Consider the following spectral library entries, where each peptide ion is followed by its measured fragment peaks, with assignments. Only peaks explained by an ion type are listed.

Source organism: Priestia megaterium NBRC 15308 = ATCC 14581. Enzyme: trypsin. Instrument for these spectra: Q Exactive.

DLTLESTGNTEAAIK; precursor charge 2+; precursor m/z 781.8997
129.102	112	y1-H2O
130.086	147	y1-NH3
147.113	246	y1
187.144	458	internal-LT-CO
197.128	147	internal-LT-H2O
201.123	735	a2
211.107	94	b2-H2O
215.139	332	internal-LT
216.099	42	internal-NT
229.118	499	b2
243.134	92	internal-LE
260.196	63	y2
312.155	999	b3-H2O
330.165	345	b3
331.235	88	y3
402.272	133	y4
425.239	94	b4-H2O
803.426	139	y8
904.472	62	y9
991.501	250	y10
Estimated probability: 99%

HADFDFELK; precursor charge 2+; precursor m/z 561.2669
84.045	97	imm E-H2O
84.081	639	imm K-NH3
86.097	459	imm L/I
102.055	81	imm E
110.072	999	imm H
120.081	238	imm F
129.102	530	y1-H2O
130.086	294	y1-NH3
147.113	351	y1
181.108	210	a2
209.103	283	b2
242.186	44	y2-H2O
260.197	208	y2
306.118	95	b3-H2O
324.130	42	b3
371.228	59	y3-H2O
378.128	36	internal-DFD
471.197	30	b4
536.309	30	y4
586.223	101	b5
733.290	54	b6
862.339	28	b7
Estimated probability: 99%

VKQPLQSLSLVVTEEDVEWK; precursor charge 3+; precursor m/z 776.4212
171.149	166	internal-VV-CO
173.128	380	internal-SL-CO
199.144	80	internal-VV
201.124	367	internal-SL
203.102	181	internal-TE-CO
211.145	238	b2-NH3
213.087	60	internal-TE-H2O
228.171	255	b2
229.118	120	internal-VE
231.098	202	internal-TE
242.148	72	internal-LQ
300.192	151	internal-SLV
315.180	61	y2-H2O
333.192	999	y2
339.201	573	b3-NH3
344.145	115	internal-EDV
356.227	245	b3
444.225	542	y3-H2O
462.234	300	y3
475.167	158	internal-TEED
561.304	277	y4
676.330	136	y5
694.432	96	b6
805.372	318	y6
916.416	82	y7-H2O
934.413	257	y7
963.554	117	b9-H2O
981.582	75	b9
1035.457	675	y8
1094.653	175	b10
1134.526	196	y9
Estimated probability: 99%

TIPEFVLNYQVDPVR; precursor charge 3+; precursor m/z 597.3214
136.076	388	imm Y
175.119	251	y1
186.123	44	y3++
187.144	598	a2
197.128	41	b2-H2O
215.139	82	b2
353.228	34	y3-H2O
354.214	58	y3-NH3
371.240	999	y3
374.170	266	internal-PEF
473.239	134	internal-PEFV
486.267	104	y4
585.334	182	y5
696.363	32	y6-NH3
713.392	46	y6
876.455	39	y7
1103.584	40	y9
Estimated probability: 99%